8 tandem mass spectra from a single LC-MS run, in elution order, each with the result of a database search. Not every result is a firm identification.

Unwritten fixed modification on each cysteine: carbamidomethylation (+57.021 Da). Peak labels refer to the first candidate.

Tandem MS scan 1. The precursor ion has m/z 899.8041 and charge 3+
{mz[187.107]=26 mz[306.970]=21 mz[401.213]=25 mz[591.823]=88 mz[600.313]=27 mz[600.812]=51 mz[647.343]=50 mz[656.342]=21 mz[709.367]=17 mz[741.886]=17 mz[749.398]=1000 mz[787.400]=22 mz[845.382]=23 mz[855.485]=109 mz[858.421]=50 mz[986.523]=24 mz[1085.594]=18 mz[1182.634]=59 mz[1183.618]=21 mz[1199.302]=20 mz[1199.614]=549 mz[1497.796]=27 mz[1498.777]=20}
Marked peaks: -
Proposed peptides: unassigned

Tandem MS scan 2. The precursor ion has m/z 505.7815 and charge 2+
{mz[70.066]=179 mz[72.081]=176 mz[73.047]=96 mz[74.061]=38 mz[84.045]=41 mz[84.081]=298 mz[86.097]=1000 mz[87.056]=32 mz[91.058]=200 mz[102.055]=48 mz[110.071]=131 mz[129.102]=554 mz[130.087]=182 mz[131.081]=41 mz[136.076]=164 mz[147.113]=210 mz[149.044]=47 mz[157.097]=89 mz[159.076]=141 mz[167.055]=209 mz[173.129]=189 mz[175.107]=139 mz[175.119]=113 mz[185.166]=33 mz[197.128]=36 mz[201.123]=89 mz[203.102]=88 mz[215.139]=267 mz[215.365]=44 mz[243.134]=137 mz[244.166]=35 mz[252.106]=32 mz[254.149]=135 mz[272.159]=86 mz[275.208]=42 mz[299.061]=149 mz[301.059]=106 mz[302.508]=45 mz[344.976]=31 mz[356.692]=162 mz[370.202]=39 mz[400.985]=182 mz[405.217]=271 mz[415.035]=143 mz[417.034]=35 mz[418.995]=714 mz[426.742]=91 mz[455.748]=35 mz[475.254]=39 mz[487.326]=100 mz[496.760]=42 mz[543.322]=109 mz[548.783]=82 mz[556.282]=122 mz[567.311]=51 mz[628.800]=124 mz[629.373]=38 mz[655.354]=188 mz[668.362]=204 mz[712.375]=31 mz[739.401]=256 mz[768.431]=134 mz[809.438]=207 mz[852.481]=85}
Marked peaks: 147.113 y1 +K, 567.311 y4 +YKE, 668.362 y5 +T, 739.401 y6 +A, 370.202 y6 2+, 852.481 y7 +L, 426.742 y7 2+, 159.076 b2 +AS, 272.159 b3 +L, 129.102 y1-H2O, 130.087 y1-NH3, 254.149 b3-H2O, 131.081 a2, 244.166 a3, 74.061 T immonium, 84.045 E-H2O immonium, 84.081 K-NH3 immonium, 86.097 L/I immonium, 102.055 E immonium, 136.076 Y immonium
Proposed peptides:
1) ASLATYKEK (confidence 75%)

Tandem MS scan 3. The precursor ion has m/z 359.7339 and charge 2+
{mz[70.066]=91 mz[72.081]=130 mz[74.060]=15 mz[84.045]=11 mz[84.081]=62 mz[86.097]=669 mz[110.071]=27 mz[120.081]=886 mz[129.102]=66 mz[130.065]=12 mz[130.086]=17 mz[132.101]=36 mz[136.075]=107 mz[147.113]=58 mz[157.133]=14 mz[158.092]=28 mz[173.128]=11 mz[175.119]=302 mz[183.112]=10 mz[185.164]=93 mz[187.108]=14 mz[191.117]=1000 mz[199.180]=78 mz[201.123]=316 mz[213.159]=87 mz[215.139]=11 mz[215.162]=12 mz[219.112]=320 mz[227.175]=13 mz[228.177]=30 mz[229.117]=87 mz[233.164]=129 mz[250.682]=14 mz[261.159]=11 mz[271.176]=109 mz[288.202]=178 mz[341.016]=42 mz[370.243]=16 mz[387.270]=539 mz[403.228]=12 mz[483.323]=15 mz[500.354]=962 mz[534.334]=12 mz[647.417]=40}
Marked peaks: -
Proposed peptides: none found

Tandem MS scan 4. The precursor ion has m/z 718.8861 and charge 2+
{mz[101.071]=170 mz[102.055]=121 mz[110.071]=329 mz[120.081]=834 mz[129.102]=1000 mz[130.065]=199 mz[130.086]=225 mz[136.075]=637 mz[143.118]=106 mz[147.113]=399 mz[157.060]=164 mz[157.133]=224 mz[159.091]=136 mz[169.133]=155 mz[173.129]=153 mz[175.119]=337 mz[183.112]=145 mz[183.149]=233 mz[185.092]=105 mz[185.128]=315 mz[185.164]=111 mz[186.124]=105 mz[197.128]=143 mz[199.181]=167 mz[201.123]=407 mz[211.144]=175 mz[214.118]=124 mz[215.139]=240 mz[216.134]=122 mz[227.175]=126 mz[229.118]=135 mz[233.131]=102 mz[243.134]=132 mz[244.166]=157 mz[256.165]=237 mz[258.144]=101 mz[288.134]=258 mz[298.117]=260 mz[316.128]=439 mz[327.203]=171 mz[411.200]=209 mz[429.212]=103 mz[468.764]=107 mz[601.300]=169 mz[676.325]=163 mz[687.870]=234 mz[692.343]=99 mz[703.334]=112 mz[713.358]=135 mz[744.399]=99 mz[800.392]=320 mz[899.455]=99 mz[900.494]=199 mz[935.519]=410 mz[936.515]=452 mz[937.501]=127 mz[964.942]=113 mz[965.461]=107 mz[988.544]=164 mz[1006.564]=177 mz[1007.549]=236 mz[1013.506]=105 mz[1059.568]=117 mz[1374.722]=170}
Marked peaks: -
Proposed peptides: unknown

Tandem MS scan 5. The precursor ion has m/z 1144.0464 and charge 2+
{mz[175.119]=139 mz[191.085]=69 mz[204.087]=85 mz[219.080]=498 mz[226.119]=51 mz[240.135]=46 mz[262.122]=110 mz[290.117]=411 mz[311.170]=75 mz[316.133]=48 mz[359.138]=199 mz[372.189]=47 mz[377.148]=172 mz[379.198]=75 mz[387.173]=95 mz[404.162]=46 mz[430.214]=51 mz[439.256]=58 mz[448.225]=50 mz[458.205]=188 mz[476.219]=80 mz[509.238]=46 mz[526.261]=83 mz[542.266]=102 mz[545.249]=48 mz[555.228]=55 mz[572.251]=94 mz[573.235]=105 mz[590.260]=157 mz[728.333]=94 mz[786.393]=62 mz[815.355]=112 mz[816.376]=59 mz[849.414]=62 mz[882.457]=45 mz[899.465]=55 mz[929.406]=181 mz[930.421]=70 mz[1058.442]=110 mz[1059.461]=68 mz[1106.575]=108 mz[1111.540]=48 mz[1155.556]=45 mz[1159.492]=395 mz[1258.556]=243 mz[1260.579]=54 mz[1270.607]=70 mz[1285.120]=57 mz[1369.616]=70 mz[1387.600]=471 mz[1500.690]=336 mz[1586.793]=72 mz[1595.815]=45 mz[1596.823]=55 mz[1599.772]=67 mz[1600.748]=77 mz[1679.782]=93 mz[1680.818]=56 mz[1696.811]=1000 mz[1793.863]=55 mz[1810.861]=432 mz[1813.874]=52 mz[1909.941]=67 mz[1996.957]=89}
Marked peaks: -
Proposed peptides: no confident match
Seems to contain ions of: M[Oxidation]AASVNPVIEVTENSGEYTMK, charge 2, m/z 1143.54; its peaks: 219.080 b2, 290.117 b3, 377.148 b4, 379.198 y3, 476.219 b5, 542.266 y4, 590.260 b6, 728.333 y6, 815.355 y7, 899.465 b9, 929.406 y8, 1058.442 y9, 1159.492 y10, 1258.556 y11, 1387.600 y12, 1500.690 y13, 1696.811 y15, 1810.861 y16, 1996.957 y18

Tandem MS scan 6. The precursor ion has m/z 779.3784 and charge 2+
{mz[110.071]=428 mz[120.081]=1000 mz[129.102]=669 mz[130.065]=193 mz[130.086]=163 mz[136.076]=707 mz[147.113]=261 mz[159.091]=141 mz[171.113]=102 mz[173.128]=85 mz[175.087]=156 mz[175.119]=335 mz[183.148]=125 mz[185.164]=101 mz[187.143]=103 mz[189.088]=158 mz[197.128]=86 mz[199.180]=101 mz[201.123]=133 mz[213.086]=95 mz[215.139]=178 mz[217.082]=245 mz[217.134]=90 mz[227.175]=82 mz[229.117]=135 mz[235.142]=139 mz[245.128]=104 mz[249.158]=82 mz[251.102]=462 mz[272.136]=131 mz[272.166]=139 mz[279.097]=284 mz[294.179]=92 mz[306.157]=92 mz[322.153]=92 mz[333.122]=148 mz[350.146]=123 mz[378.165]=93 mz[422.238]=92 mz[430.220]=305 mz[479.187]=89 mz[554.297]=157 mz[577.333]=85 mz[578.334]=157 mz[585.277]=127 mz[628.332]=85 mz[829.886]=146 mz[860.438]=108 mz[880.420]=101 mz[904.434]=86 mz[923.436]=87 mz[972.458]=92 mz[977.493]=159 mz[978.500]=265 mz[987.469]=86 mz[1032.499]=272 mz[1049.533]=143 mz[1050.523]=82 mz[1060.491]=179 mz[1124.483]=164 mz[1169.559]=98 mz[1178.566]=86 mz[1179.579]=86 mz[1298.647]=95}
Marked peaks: -
Proposed peptides: none found

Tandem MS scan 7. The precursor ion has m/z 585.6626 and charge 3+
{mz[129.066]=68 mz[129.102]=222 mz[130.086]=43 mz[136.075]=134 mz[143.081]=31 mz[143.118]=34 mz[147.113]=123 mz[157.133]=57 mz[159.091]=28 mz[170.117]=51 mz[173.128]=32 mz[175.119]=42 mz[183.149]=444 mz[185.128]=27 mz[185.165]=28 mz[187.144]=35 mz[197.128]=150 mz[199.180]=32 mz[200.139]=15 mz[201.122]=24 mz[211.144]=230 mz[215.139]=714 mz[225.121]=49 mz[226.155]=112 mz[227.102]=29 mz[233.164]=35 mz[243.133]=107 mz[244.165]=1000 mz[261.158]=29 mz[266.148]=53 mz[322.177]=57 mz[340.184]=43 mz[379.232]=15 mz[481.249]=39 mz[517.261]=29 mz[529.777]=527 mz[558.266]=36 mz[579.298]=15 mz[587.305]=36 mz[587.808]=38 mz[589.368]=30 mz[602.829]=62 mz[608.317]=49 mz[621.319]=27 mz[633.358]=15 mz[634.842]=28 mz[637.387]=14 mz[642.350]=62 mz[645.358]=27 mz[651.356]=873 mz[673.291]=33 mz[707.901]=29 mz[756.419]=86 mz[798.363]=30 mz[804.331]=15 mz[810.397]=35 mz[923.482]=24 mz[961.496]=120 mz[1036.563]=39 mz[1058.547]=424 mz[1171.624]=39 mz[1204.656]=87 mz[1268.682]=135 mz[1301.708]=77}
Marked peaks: -
Proposed peptides: none found

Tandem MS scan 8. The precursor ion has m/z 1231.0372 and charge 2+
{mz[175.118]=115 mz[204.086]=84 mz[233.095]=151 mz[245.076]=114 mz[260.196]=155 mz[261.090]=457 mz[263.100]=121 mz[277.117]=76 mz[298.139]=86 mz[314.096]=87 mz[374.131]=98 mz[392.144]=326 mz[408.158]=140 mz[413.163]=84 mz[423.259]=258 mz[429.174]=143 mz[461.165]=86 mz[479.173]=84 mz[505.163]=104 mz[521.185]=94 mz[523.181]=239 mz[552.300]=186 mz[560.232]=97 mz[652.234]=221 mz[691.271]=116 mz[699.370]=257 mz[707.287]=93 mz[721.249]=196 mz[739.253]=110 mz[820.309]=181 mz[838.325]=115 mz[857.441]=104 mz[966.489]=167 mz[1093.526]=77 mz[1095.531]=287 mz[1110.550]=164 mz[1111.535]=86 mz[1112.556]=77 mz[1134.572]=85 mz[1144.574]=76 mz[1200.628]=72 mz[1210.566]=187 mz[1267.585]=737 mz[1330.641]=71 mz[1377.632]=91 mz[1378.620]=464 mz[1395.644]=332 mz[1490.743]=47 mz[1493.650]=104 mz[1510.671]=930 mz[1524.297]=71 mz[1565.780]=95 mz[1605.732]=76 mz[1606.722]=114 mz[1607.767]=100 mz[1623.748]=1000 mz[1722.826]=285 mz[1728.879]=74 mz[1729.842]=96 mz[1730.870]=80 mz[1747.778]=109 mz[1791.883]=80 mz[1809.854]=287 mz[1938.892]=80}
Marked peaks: -
Proposed peptides: no peptide assigned

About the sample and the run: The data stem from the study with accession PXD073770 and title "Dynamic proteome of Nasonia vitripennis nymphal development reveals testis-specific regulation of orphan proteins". Biological source: Nasonia vitripennis. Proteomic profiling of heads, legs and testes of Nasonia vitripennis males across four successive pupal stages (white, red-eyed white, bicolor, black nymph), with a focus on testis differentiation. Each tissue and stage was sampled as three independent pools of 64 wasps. Protein cleavage by trypsin. Acquisition instrument: Q Exactive HF.